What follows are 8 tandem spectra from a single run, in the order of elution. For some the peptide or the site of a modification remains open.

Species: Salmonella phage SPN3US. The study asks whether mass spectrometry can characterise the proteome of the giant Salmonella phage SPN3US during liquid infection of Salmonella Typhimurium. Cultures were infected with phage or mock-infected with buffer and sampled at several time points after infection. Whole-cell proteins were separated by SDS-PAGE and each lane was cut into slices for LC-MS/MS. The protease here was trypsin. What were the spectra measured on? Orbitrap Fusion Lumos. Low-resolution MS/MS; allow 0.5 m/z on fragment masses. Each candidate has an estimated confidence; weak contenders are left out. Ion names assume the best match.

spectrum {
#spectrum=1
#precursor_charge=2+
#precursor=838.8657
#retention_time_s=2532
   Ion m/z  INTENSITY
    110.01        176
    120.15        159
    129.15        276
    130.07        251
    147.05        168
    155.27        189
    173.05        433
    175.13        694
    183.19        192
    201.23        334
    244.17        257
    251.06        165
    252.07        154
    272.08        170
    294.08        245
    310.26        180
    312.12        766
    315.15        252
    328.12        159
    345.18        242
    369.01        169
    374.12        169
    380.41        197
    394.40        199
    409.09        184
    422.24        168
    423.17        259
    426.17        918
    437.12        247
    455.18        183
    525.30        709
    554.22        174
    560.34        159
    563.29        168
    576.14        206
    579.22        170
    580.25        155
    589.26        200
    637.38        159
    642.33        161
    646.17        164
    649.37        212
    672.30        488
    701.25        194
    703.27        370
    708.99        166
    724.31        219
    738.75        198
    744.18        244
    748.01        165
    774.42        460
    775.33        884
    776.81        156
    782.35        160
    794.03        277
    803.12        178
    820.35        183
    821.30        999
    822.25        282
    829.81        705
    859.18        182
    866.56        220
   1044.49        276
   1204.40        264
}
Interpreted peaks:
175.13 y1
312.12 y2
426.17 y3
525.30 y4
672.30 y5
1044.49 y8
1204.40 y9
703.27 y11++
738.75 y12++
774.42 y13++
201.23 b2
272.08 b3
294.08 y2-H2O
455.18 b5-H2O
173.05 a2
244.17 a3
829.81 parent-H2O++
110.01 Imm-H
120.15 Imm-F
Potential peptides: {"EAANSC(cam)D(-h2o)QFFVNHR": 0.80, "anything else": 0.20}

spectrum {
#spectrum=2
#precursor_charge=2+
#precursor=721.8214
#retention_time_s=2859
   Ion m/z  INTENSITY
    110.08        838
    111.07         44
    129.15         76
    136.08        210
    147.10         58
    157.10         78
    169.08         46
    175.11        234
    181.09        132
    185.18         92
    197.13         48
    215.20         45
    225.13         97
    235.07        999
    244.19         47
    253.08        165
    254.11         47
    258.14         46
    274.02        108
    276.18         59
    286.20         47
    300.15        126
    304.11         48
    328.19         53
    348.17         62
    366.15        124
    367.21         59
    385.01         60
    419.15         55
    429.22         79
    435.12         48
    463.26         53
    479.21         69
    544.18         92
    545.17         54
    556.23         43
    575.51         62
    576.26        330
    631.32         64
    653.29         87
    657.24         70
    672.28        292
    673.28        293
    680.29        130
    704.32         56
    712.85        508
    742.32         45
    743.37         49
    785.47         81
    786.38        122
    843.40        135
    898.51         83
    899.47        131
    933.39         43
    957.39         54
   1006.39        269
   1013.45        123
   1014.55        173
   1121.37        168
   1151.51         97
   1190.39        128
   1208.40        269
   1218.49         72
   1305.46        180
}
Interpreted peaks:
175.11 y1
276.18 y2
680.29 y5
843.40 y6
1006.39 y7
1121.37 y8
1208.40 y9
1305.46 y10
653.29 y10++
235.07 b2
157.10 y1-H2O
258.14 y2-H2O
576.26 y4-NH3
1190.39 y9-H2O
304.11 b3-H2O
419.15 b4-H2O
712.85 parent-H2O++
136.08 Imm-Y
Potential peptides: {"HPSDYYSW(diox)VTR": 0.85, "anything else": 0.15}
Molecular formula: C65H87N17O21; Cleavages seen: 8 of 10

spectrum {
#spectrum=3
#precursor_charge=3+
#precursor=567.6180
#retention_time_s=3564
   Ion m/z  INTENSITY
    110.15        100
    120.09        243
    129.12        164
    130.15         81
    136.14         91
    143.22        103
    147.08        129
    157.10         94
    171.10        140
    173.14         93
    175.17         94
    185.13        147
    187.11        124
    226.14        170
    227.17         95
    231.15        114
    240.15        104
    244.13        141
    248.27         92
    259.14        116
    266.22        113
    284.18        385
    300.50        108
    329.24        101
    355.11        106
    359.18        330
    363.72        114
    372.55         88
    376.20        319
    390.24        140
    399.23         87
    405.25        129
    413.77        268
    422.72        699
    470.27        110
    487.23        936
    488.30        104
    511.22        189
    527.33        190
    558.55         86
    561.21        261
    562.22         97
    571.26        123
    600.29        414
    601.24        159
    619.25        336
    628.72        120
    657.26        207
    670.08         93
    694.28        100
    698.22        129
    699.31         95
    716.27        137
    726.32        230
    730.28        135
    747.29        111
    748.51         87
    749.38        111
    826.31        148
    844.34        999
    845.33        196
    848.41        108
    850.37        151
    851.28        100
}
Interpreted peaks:
147.08 y1
284.18 y2
399.23 y3
562.22 y4
619.25 y5
747.29 y6
844.34 y7
422.72 y7++
231.15 b2
359.18 b3
487.23 b4
600.29 b5
657.26 b6
129.12 y1-H2O
730.28 y6-NH3
726.32 b7-H2O
110.15 Imm-H
120.09 Imm-F
136.14 Imm-Y
488.30 b4 isotope
845.33 y7 isotope
Potential peptides: {"(+26)-FGQQLGSLPQGYDHK": 0.90}
Cleavages seen: 12 of 14

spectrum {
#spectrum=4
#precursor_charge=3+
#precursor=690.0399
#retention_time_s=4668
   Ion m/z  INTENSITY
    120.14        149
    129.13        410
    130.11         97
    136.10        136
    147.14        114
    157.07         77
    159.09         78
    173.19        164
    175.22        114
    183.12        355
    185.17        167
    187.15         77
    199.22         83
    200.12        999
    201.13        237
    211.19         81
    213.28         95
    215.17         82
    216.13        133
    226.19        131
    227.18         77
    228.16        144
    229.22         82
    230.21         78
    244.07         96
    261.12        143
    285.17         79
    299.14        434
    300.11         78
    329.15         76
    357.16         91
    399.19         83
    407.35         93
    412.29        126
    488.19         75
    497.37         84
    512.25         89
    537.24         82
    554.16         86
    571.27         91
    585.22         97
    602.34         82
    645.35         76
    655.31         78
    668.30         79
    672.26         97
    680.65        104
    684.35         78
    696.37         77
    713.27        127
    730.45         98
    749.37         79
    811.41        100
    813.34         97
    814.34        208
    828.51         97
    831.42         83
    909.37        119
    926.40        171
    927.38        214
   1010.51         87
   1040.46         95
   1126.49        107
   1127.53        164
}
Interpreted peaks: none made
Potential peptides: unknown

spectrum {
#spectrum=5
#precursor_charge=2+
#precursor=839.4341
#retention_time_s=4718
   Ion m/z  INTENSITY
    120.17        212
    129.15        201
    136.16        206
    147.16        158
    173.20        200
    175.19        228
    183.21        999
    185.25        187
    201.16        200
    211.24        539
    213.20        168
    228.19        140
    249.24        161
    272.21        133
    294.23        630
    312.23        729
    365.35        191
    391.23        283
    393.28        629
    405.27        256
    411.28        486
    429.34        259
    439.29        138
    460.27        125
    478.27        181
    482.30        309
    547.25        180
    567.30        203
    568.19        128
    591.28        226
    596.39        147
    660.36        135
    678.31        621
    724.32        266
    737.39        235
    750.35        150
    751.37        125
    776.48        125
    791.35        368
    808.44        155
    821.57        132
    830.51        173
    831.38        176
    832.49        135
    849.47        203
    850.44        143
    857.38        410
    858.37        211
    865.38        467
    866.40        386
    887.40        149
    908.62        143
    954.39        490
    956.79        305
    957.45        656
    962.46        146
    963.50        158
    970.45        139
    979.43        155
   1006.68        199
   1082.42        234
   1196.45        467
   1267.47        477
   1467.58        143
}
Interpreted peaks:
175.19 y1
405.27 y3
591.28 y4
678.31 y5
791.35 y6
954.39 y7
1082.42 y8
1196.45 y9
1267.47 y10
1467.58 y12
211.24 b2
312.23 b3
411.28 b4
482.30 b5
596.39 b6
724.32 b7
887.40 b8
660.36 y5-H2O
294.23 b3-H2O
393.28 b4-H2O
183.21 a2
830.51 parent-H2O++
136.16 Imm-Y
Potential peptides: {"(+26)-AITVANQYISWTER": 0.90}
Cleavages seen: 11 of 13

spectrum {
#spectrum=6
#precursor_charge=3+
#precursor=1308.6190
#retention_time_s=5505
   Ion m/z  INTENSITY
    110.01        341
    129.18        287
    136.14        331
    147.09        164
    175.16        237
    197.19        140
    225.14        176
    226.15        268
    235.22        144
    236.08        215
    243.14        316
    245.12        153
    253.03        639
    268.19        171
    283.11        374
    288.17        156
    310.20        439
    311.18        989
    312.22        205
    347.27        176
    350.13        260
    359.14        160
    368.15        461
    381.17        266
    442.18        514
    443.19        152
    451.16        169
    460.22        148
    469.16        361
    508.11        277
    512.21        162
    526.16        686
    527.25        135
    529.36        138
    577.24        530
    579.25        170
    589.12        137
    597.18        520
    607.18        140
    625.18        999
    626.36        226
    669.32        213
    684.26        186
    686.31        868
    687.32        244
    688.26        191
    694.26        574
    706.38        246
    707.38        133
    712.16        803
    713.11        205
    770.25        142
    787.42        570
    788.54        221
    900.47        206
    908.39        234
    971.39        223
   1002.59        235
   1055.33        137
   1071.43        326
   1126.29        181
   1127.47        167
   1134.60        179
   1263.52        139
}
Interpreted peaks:
147.09 y1
310.20 y2
381.17 y3
577.24 y5
706.38 y6
1002.59 y17++
311.18 b2
442.18 b3
669.32 b5
512.21 b8++
129.18 y1-H2O
283.11 a2
110.01 Imm-H
136.14 Imm-Y
443.19 b3 isotope
707.38 y6 isotope
Potential peptides: {"YFMLNKPQGYVC(cam)STDDPDHPTVLYFLDEPVAYK isolated at M+1": 0.90}
Molecular formula: C181H260N40O54S2; Cleavages seen: 10 of 32

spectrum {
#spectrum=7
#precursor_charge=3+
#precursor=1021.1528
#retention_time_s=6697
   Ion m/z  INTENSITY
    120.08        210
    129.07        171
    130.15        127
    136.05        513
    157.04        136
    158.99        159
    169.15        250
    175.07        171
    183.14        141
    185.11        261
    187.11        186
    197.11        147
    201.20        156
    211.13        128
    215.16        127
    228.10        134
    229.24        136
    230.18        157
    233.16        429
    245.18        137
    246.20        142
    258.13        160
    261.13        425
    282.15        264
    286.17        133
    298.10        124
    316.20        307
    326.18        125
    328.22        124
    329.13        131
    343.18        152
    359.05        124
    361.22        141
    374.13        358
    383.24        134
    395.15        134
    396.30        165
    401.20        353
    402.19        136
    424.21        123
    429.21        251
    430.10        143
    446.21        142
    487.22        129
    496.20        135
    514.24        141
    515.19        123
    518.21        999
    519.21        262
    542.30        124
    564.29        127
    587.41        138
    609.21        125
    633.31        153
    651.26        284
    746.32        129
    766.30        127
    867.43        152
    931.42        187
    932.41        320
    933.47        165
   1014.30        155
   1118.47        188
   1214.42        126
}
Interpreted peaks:
175.07 y1
211.13 y3++
518.21 y4
633.31 y5
746.32 y6
374.13 y6++
932.41 y8
1118.47 y10
185.11 b2
286.17 b3
401.20 b4
1214.42 b21++
383.24 b4-H2O
258.13 a3
157.04 a2 or y1-H2O
120.08 Imm-F
136.05 Imm-Y
158.99 Imm-W
402.19 b4 isotope
519.21 y4 isotope
933.47 y8 isotope
Potential peptides: {"ALTDWDGM(ox)WQSVYPYLVSGELDPVFR isolated at M+1": 0.90}
Molecular formula: C142H202N32O42S; Cleavages seen: 10 of 25

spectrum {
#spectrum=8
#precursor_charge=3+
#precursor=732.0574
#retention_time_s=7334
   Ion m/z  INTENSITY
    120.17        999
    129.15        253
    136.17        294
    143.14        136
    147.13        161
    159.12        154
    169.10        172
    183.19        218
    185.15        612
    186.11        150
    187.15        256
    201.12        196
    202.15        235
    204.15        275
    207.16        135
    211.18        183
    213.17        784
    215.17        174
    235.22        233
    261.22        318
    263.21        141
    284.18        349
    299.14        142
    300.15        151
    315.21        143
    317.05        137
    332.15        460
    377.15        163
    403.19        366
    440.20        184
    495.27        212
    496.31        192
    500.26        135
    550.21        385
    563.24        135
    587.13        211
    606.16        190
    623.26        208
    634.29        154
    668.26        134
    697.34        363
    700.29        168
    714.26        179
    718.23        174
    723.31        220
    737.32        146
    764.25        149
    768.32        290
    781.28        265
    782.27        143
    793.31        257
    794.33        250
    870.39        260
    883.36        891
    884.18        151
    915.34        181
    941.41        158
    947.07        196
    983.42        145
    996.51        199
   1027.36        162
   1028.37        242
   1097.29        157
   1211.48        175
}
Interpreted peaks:
147.13 y1
204.15 y2
261.22 y3
332.15 y4
403.19 y5
202.15 y5++
550.21 y6
697.34 y7
768.32 y8
883.36 y9
996.51 y10
1211.48 y12
606.16 y12++
793.31 y15++
213.17 b2
284.18 b3
723.31 b7
870.39 b8
983.42 b9
947.07 y18-H2O++
185.15 a2
120.17 Imm-F
884.18 y9 isotope
Potential peptides: {"VLAPIN(deam)NFINTLDAFFAAGGK": 0.50, "VLAPINN(deam)FINTLDAFFAAGGK": 0.40}
The doubt is over which residue is modified.